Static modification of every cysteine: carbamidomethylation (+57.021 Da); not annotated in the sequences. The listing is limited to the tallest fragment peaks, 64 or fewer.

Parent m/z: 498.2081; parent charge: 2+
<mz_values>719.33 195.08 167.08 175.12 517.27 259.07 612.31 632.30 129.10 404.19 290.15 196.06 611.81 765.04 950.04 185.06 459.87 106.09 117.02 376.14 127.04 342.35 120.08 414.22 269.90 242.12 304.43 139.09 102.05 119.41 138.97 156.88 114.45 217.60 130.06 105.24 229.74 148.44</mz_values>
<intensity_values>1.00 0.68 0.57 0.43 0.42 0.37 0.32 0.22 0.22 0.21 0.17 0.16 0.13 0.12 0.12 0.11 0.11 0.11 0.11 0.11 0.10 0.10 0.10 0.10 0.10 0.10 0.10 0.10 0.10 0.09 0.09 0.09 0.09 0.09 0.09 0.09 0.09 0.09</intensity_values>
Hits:
* EM(+15.99)SDLNDR - 0.99
Modified residues: oxidation on M2; Share of listed intensity explained: 39%; Bonds covered: 6 of 7; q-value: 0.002; Measured neutral mass: 994.402 Da; Residues the ladder does not order: E1-M2
Peak annotations: a(1) (102.05); y(1) (175.12); b(2)-H2O (259.07); y(2) (290.15); y(3) (404.19); y(4) (517.27); y(5) (632.30); y(6) (719.33)

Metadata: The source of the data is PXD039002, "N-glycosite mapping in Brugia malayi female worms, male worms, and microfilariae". Source species: Brugia malayi. Experimental condition: material: whole worms; time: adult female; treatment: PNGase F deglycosylation in 18O water; extract: total tryptic peptides (no enrichment). Peptides were generated by digestion with trypsin. Measured on Q Exactive (HCD).